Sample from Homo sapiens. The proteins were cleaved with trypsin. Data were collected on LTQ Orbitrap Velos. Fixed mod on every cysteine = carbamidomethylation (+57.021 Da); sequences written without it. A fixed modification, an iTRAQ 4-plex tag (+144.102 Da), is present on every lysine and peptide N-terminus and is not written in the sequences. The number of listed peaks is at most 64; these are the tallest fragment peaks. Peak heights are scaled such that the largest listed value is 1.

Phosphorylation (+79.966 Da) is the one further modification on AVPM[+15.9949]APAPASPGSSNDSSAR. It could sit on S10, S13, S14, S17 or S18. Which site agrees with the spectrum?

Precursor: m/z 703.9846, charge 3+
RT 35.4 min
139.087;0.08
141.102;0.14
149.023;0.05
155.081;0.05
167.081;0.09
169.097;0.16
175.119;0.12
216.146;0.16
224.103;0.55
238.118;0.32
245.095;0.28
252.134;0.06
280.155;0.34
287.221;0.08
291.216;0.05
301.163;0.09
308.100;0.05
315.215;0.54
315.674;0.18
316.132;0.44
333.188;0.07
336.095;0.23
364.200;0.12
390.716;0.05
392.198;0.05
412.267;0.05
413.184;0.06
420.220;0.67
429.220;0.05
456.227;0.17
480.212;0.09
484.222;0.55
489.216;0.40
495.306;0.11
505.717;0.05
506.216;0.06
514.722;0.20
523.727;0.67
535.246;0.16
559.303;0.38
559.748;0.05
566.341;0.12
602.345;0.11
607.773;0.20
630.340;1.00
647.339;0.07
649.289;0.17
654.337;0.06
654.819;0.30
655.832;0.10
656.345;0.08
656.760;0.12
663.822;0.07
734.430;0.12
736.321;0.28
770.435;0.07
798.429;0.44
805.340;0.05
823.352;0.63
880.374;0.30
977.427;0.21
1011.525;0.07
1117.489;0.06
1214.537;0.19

The site that agrees with y10++ at 489.216, y8 at 823.352 and y9 at 880.374 is S10 and not S13. On the basis of y10++ at 489.216, y8 at 823.352 and y9 at 880.374, the site that fits is S10, not S14. The modification must be on S10, not on S17, to fit y4 at 420.220, y10++ at 489.216 and y8 at 823.352. S10 bears the modification, and the peptide is AVPM[+15.9949]APAPAS[+79.9663]PGSSNDSSAR.

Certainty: confident
Peak annotations: b5 (630.340), y11-H3PO4++ (523.727), y4 (420.220), y8 (823.352), int PM[+15.9949]APA (484.222), b2 (315.215), int PM[+15.9949]A (316.132), b7 (798.429), y10++ (489.216), b4 (559.303), y9 (880.374), int PM[+15.9949] (245.095), y7 (736.321), int PAS[+79.9663] (336.095), y10 (977.427), y13-H3PO4++ (607.773), y13-H3PO4 (1214.537), y6 (649.289), int AP (169.097), b1 (216.146), y5 (535.246), int AP-CO (141.102), b5-CH4SO (566.341), y1 (175.119), y13++ (656.760), b7-CH4SO (734.430), a5 (602.345), b4-CH4SO (495.306), y10-H2O++ (480.212), a2 (287.221), y3 (333.188), a7 (770.435), int PM[+15.9949]AP (413.184), y12-H3PO4 (1117.489), b3 (412.267), y8-H2O (805.340), int PG (155.081)